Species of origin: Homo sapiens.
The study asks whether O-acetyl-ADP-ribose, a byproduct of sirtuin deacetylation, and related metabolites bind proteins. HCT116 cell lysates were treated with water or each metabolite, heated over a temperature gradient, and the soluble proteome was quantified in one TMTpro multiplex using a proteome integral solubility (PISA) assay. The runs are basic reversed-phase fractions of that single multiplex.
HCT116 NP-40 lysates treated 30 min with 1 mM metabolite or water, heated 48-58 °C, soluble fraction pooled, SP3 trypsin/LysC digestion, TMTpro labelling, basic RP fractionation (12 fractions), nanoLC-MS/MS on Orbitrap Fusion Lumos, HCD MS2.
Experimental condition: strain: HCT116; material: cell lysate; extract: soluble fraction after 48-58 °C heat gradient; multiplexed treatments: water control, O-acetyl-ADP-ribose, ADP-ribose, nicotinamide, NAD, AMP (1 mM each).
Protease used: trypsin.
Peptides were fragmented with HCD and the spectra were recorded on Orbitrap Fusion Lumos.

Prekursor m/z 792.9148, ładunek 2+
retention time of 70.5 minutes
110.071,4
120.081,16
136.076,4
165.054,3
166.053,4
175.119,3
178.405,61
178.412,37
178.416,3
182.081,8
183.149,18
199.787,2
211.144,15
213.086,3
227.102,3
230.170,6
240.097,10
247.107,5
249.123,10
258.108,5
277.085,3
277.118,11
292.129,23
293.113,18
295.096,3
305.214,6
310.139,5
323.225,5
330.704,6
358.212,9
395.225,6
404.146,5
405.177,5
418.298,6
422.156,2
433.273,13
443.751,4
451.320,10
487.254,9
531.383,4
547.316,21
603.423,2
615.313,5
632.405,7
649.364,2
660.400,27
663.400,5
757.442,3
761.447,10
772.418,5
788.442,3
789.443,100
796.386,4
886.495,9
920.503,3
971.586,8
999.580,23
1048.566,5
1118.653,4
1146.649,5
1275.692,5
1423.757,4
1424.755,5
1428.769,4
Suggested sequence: (+304.21)-QNLEPLFEQY - almost certain, 99%
Precursor error: -0.4 ppm; Bond coverage: 9 of 9; Measured neutral mass: 1583.815 Da; Order not fixed by the main ion series: none
Peak assignments: immonium F 120.08, immonium Y 136.08, y1 182.08, internal-PL-CO 183.15, internal-PL 211.14, internal-EP 227.10, internal-EQ-H2O 240.10, internal-FE-CO 249.12, internal-EQ 258.11, internal-FE 277.12, y2-H2O 292.13, y2-NH3 293.11, intact tag 305.21, y2 310.14, internal-PLF 358.21, internal-FEQ 405.18, y3-NH3 422.16, b1 433.27, internal-EPLF 487.25, b2 547.32, internal-PLFEQ 615.31, a3 632.41, b3 660.40, a4 761.45, b4-NH3 772.42, b4 789.44, y6 796.39, b5 886.50, a6 971.59, b6 999.58, a7 1118.65, b7 1146.65, b8 1275.69